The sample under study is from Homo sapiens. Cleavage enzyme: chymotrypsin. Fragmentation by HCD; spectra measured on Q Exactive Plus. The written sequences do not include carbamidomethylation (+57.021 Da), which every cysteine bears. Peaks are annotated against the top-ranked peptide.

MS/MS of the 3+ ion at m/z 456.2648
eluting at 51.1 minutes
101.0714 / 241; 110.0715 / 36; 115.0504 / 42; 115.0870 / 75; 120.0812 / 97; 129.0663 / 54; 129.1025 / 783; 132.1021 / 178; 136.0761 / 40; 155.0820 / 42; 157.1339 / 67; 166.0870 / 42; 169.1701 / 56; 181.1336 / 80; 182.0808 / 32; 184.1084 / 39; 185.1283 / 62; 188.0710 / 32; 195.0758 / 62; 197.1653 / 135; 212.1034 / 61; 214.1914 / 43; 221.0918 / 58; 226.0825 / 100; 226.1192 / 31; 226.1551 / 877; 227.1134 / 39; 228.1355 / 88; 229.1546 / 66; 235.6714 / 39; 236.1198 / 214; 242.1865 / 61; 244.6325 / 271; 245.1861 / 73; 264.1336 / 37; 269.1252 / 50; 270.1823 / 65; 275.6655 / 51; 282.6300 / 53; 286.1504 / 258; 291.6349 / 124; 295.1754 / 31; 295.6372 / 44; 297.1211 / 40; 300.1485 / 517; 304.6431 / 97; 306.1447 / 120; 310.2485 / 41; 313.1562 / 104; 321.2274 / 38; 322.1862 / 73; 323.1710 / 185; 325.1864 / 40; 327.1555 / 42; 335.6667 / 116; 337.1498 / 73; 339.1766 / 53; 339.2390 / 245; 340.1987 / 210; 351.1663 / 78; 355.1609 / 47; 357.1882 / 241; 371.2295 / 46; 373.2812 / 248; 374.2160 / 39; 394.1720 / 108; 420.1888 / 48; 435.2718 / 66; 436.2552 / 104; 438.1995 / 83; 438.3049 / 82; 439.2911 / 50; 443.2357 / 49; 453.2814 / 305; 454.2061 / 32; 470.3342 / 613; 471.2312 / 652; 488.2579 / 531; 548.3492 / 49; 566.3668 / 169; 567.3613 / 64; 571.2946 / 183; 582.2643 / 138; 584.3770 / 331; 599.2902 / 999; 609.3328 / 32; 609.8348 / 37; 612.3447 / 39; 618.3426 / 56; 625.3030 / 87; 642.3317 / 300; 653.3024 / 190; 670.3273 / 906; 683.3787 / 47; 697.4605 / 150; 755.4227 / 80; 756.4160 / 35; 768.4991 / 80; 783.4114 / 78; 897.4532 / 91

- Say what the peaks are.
  132.1021 = y1 | 245.1861 = y2 | 373.2812 = y3 | 470.3342 = y4 | 235.6714 = y4^2+ | 584.3770 = y5 | 697.4605 = y6 | 768.4991 = y7 | 286.1504 = b2 | 357.1882 = b3 | 471.2312 = b4 | 236.1198 = b4^2+ | 599.2902 = b5 | 300.1485 = b5^2+ | 670.3273 = b6 | 335.6667 = b6^2+ | 783.4114 = b7 | 897.4532 = b8 | 618.3426 = b11^2+ | 269.1252 = b2-NH3 | 339.1766 = b3-H2O | 454.2061 = b4-NH3 | 227.1134 = b4-H2O^2+ | 582.2643 = b5-NH3 | 291.6349 = b5-NH3^2+ | 653.3024 = b6-NH3 | 327.1555 = b6-NH3^2+ | 609.8348 = b11-NH3^2+ | 443.2357 = a4 | 571.2946 = a5 | 642.3317 = a6 | 157.1339 = int AI-CO | 184.1084 = int NP-CO | 185.1283 = int AI | 212.1034 = int NP | 214.1914 = int KL-CO | 226.1551 = int PK | 228.1355 = int IN | 242.1865 = int KL | 325.1864 = int INP | 339.2390 = int PKL | 340.1987 = int NPK | 453.2814 = int INPK | 101.0714 = imm(Q)

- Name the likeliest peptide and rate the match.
  - REANQAINPKLL (very high)

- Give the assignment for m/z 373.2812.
  The ion y3 accounts for m/z 373.2812: the last 3 residues (KLL), charge 1+.

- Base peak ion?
  What appears at m/z 599.2902 is b5, namely the first 5 residues (REANQ), charge 1+.